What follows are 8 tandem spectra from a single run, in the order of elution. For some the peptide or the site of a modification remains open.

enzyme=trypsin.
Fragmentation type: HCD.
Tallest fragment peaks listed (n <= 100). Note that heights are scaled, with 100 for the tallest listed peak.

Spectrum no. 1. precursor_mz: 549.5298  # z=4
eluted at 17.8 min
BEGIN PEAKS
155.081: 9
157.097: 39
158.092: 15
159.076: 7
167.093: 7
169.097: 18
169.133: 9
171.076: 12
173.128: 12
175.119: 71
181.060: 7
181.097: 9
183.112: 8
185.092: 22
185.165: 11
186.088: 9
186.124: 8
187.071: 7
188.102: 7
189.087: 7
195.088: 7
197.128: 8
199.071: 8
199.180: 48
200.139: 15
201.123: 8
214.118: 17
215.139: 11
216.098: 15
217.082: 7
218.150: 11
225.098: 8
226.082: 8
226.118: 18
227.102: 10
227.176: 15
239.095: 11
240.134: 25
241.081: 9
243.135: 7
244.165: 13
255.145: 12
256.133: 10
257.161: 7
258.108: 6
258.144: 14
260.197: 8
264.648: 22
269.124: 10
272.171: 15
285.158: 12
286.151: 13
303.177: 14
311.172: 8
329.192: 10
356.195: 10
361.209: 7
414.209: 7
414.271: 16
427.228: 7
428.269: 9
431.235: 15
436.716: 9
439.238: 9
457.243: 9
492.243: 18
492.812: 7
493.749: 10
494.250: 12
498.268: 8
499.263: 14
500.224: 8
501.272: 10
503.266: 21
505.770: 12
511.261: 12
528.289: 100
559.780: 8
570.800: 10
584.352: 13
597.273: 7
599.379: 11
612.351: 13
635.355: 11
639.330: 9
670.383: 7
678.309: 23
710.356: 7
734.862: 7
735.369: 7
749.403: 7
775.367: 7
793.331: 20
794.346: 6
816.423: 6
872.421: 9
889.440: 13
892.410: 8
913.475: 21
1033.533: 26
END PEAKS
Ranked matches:
#1 (+57.02)-ILENQKQSHFADAQPQQR (10%)
#2 ILENQK(+57.02)QSHFADAQPQQR (10%)
#3 ILENQKQSH(+57.02)FADAQPQQR (10%)
The doubt is over which residue is modified.
Peak annotations for the first candidate: 175.12 (y(1)), 303.18 (y(2)), 431.24 (y(3)), 528.29 (y(4)), 264.65 (y(4)++), 734.86 (b(12)++), 158.09 (y(1)-NH3), 286.15 (y(2)-NH3), 414.21 (y(3)-NH3), 511.26 (y(4)-NH3), 256.13 (y(4)-NH3++), 710.36 (y(6)-NH3), 559.78 (b(9)-NH3++), 258.11 (internal-ADA), 499.26 (internal-NQKQ), 500.22 (internal-QSHF), 735.37 (b(12)++ M+1)

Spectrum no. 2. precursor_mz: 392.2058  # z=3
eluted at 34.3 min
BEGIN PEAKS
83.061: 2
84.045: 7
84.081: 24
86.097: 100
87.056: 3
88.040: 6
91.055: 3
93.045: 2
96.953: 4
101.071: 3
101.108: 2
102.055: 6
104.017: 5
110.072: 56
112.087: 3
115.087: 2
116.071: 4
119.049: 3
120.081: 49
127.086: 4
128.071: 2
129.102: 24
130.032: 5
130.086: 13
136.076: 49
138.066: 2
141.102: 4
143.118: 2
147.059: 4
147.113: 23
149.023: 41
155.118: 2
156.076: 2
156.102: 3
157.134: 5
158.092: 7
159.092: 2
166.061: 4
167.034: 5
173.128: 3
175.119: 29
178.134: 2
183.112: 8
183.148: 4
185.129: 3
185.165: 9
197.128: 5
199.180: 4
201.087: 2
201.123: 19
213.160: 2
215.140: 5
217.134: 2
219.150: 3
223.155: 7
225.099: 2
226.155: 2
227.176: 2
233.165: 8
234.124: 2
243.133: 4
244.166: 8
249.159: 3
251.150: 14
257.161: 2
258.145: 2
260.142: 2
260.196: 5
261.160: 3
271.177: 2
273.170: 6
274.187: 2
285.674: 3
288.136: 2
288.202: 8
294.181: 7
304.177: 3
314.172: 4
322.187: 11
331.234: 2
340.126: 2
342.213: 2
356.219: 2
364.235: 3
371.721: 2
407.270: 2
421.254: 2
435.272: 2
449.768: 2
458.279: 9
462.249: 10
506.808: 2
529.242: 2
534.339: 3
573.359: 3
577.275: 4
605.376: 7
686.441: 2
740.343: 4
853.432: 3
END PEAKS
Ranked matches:
#1 ALHLYDC(+71.04)LR (75%)
Peak annotations: 175.12 (y(1)), 288.20 (y(2)), 462.25 (y(3)), 577.28 (y(4)), 740.34 (y(5)), 853.43 (y(6)), 185.13 (b(2)), 322.19 (b(3)), 435.27 (b(4)), 158.09 (y(1)-NH3), 271.18 (y(2)-NH3), 304.18 (b(3)-H2O), 157.13 (a(2)), 364.24 (internal-LHL), 529.24 (internal-HLYD), 86.10 (imm(L/I)), 88.04 (imm(D)), 110.07 (imm(H)), 112.09 (imm(R-NH3)), 136.08 (imm(Y))

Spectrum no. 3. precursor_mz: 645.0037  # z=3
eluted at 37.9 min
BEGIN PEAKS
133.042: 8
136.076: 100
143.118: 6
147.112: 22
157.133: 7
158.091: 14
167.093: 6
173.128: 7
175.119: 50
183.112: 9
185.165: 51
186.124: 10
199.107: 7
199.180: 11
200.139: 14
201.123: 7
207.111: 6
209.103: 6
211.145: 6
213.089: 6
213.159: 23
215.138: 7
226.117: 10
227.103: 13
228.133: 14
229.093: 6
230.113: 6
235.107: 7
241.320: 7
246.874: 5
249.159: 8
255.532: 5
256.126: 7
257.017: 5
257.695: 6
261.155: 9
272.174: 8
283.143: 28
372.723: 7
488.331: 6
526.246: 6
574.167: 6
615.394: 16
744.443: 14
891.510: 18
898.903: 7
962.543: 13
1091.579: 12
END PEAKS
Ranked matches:
#1 VLLNNC(+57.02)QEAFEGAGK(+14.02)LR (35%)
Peak annotations: 175.12 (y(1)), 615.39 (y(6)), 744.44 (y(7)), 372.72 (y(7)++), 891.51 (y(8)), 962.54 (y(9)), 1091.58 (y(10)), 213.16 (b(2)), 158.09 (y(1)-NH3), 185.17 (a(2)), 133.04 (imm(C(cam)))

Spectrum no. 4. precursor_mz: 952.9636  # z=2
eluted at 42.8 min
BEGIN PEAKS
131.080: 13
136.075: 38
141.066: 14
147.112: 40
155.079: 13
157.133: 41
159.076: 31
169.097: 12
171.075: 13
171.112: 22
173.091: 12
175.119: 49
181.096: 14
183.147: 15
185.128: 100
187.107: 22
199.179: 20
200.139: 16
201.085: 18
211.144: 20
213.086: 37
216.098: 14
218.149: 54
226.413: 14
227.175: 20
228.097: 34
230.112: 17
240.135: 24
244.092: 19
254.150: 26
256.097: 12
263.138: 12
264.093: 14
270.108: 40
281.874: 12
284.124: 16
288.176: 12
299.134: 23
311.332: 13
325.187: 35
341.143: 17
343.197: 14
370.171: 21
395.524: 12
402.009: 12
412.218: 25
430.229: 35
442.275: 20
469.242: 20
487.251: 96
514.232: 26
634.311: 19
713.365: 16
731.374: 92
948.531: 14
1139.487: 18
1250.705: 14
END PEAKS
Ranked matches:
#1 LAVSASAAETSADPFGPDAK (85%)
PTMs: none
Chemical formula: C82H129N21O31
Peak annotations: 147.11 (y(1)), 218.15 (y(2)), 430.23 (y(4)), 487.25 (y(5)), 634.31 (y(6)), 731.37 (y(7)), 185.13 (b(2)), 442.28 (b(5)), 200.14 (y(2)-H2O), 412.22 (y(4)-H2O), 469.24 (y(5)-H2O), 713.37 (y(7)-H2O), 157.13 (a(2)), 230.11 (internal-ASA), 270.11 (internal-GPD), 284.12 (internal-ADP), 341.14 (internal-GPDA), 514.23 (internal-PFGPD)

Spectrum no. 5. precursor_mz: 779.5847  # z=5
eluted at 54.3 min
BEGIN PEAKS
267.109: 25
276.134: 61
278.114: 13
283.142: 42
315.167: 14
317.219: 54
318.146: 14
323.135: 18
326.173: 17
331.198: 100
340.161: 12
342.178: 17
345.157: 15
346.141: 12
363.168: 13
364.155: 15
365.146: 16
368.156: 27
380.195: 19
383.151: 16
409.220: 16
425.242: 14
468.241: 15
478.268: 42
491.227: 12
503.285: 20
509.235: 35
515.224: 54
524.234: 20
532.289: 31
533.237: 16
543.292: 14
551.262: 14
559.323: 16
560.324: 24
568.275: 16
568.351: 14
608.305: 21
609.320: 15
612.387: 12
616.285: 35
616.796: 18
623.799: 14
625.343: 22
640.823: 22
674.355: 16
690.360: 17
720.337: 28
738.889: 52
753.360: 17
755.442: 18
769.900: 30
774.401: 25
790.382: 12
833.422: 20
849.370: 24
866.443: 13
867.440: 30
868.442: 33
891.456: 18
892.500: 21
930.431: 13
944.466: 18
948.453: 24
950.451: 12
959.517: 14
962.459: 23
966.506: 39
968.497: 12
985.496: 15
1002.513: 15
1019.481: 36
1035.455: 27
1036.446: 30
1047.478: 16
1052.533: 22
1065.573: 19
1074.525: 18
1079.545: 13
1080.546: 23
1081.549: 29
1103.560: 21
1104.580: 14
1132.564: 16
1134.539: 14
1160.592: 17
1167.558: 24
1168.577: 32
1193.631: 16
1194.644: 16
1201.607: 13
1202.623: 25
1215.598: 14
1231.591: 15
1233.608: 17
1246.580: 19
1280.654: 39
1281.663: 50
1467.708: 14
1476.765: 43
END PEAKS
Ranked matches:
#1 DAANFTSQVIIM(+15.99)NHPGQIGNGYAPVLDC(+57.02)HTSHIAVK isolated at M+2 (45%)
#2 DAANFTSQVIIMNHP(+15.99)GQIGNGYAPVLDC(+57.02)HTSHIAVK isolated at M+2 (20%)
#3 DAANFTSQVIIM(+15.99)NHPGQIGN(+0.98)GYAPVLDC(+57.02)HTSHIAVK isolated at M+1 (15%)
Peak annotations for the first candidate: 317.22 (y(3)), 755.44 (y(7)), 892.50 (y(8)), 1052.53 (y(9)), 1167.56 (y(10)), 1280.65 (y(11)), 640.82 (y(11)++), 690.36 (y(12)++), 1476.77 (y(13)), 738.89 (y(13)++), 774.40 (y(14)++), 1160.59 (b(11)), 1081.55 (y(20)-H2O++), 1281.66 (y(11) M+1)

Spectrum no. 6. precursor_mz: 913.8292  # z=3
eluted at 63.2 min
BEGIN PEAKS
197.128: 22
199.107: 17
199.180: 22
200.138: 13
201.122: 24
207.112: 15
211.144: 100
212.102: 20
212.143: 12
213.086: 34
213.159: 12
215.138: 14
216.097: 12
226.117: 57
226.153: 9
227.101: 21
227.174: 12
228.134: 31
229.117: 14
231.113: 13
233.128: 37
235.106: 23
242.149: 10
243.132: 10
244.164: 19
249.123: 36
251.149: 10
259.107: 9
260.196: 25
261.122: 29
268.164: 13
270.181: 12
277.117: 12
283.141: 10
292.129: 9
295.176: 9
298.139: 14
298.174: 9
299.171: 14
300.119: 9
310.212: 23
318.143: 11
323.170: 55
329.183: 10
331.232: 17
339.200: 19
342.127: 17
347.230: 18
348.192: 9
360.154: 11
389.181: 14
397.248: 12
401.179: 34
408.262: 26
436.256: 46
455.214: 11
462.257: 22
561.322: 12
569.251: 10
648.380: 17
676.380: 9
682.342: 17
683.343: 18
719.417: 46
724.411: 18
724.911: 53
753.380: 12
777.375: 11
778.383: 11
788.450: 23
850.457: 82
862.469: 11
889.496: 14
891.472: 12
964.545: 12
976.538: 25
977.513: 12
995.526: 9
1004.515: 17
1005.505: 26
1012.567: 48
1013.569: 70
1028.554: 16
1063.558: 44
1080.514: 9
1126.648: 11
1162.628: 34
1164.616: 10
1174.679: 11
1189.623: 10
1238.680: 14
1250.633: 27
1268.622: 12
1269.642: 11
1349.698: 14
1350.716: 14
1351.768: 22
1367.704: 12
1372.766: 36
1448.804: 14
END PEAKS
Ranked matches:
#1 GLVQLHAMPYGTVPIVSSTGGLVDTVK (99%)
PTMs: none
Chemical formula: C123H203N31O37S
Peak annotations: 347.23 (y(3)), 462.26 (y(4)), 561.32 (y(5)), 788.45 (y(8)), 889.50 (y(9)), 1063.56 (y(11)), 1162.63 (y(12)), 1372.77 (y(14)), 270.18 (b(3)), 648.38 (b(6)), 719.42 (b(7)), 850.46 (b(8)), 1367.70 (b(13)), 1250.63 (b(12)-H2O), 1349.70 (b(13)-H2O), 216.10 (internal-TGG), 228.13 (internal-GGL), 298.17 (internal-TVP), 310.21 (internal-VPI), 318.14 (internal-PYG), 329.18 (internal-TGGL)

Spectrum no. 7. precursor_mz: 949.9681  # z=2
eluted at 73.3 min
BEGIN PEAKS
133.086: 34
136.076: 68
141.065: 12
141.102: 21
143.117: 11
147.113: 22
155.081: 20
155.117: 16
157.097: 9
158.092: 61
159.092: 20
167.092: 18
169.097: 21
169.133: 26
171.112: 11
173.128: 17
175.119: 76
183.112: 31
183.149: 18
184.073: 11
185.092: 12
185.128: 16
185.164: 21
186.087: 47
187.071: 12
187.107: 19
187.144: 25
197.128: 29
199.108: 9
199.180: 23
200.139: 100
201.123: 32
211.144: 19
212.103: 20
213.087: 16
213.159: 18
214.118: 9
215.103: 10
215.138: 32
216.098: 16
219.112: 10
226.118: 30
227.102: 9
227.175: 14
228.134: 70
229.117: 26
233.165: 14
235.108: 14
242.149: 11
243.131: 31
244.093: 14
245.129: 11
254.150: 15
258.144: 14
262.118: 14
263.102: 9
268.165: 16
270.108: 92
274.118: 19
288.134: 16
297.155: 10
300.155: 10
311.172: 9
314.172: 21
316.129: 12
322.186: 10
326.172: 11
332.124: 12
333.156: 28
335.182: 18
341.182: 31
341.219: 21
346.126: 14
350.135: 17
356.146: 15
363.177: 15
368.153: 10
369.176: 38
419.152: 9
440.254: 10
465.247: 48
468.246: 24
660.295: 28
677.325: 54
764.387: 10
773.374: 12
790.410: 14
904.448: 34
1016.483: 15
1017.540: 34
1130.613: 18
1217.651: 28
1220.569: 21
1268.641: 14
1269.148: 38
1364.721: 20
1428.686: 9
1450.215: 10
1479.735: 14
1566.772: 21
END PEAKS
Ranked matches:
#1 NAFSDFSLLNLPDE(+14.02)FR (85%)
PTMs: methylation on E14
Chemical formula: C87H127N21O27
Peak annotations: 175.12 (y(1)), 322.19 (y(2)), 465.25 (y(3)), 677.33 (y(5)), 790.41 (y(6)), 904.45 (y(7)), 1017.54 (y(8)), 1130.61 (y(9)), 1217.65 (y(10)), 1364.72 (y(11)), 1479.74 (y(12)), 1566.77 (y(13)), 186.09 (b(2)), 333.16 (b(3)), 660.30 (y(5)-NH3), 773.37 (y(6)-NH3), 316.13 (b(3)-NH3), 158.09 (a(2)), 326.17 (internal-LPD), 332.12 (internal-FSD-H2O), 341.22 (internal-LLN), 350.14 (internal-FSD), 356.15 (internal-PDE(+14.02))

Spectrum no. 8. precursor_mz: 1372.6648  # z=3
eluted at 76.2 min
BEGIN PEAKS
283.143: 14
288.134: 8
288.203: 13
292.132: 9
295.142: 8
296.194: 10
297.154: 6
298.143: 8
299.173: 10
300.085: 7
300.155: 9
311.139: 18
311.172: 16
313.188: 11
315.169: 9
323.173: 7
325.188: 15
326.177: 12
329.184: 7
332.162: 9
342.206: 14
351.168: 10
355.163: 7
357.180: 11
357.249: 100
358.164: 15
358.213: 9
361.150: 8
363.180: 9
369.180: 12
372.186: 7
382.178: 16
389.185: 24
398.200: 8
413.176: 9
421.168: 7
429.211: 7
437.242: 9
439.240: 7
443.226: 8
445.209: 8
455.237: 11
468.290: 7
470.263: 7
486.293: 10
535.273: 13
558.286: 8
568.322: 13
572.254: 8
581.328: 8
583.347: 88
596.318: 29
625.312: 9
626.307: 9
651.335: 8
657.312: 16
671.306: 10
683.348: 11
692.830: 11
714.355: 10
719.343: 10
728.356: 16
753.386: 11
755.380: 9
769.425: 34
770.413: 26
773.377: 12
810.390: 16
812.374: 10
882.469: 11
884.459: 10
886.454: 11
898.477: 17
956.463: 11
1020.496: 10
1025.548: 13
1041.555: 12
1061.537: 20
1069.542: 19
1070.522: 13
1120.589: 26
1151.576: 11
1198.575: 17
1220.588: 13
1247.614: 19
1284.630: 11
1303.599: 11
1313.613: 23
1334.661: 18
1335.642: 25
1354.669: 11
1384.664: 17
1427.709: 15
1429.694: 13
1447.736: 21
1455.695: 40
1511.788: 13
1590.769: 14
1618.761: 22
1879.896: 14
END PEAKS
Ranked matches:
#1 RDPNISSWLEDAAYFAAIDDSLNTLSWYEWPEPLK isolated at M+3 (95%)
PTMs: none
Chemical formula: C190H270N44O59
Peak annotations: 357.25 (y(3)), 486.29 (y(4)), 583.35 (y(5)), 769.43 (y(6)), 898.48 (y(7)), 1061.54 (y(8)), 1247.61 (y(9)), 1334.66 (y(10)), 1447.74 (y(11)), 596.32 (b(5)), 683.35 (b(6)), 956.46 (b(8)), 1069.54 (b(9)), 535.27 (b(9)++), 1198.58 (b(10)), 1313.61 (b(11)), 657.31 (b(11)++), 1384.66 (b(12)), 692.83 (b(12)++), 1455.70 (b(13)), 728.36 (b(13)++), 1618.76 (b(14)), 468.29 (y(4)-H2O), 1429.69 (y(11)-H2O), 719.34 (b(13)-H2O++), 568.32 (a(5)), 1041.56 (a(9)), 1590.77 (a(14)), 283.14 (internal-YF-CO), 297.15 (internal-NIS-H2O), 300.16 (internal-AID), 311.14 (internal-YF), 311.17 (internal-LNT-H2O), 315.17 (internal-NIS), 325.19 (internal-PNI), 329.18 (internal-LNT), 358.16 (internal-LED), 361.15 (internal-SSW), 382.18 (internal-AYF), 429.21 (internal-WLE), 437.24 (internal-PEPL)